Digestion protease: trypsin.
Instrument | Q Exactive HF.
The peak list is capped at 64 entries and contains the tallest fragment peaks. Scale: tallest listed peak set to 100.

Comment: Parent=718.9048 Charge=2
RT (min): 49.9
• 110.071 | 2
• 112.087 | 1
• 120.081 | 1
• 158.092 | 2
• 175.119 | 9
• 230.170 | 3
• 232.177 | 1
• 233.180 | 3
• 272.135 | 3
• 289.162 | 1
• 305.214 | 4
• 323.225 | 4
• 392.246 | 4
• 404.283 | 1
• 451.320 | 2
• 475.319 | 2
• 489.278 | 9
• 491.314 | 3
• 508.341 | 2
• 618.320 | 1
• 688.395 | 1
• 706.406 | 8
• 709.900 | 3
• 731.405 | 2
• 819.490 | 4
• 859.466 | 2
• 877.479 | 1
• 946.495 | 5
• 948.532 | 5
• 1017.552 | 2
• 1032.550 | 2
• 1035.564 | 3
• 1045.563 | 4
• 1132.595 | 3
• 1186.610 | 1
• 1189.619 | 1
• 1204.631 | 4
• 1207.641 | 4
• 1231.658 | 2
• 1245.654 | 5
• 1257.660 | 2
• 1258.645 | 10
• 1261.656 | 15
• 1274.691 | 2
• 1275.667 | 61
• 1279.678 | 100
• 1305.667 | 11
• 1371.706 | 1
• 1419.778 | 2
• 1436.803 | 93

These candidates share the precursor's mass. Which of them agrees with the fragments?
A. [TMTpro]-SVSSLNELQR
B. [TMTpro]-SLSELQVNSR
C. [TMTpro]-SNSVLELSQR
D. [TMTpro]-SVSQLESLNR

D; [TMTpro]-SVSQLESLNR. b and y ions matched to peaks: 6 for A, 3 for B, 3 for C and 14 for D.

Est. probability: 99%
Labelled peaks: immonium R-NH3 at 112.09 | y(1)-NH3 at 158.09 | y(1) at 175.12 | y(2)-NH3 at 272.14 | y(2) at 289.16 | tag ion at 305.21 | b(1) at 392.25 | y(4) at 489.28 | b(2) at 491.31 | y(5) at 618.32 | b(4)-H2O at 688.40 | b(4) at 706.41 | prec-H2O++ at 709.90 | y(6) at 731.41 | b(5) at 819.49 | y(7) at 859.47 | y(8) at 946.50 | b(6) at 948.53 | b(7)-H2O at 1017.55 | b(7) at 1035.56 | y(9) at 1045.56 | b(9)-NH3 at 1245.65 | prec at 1436.80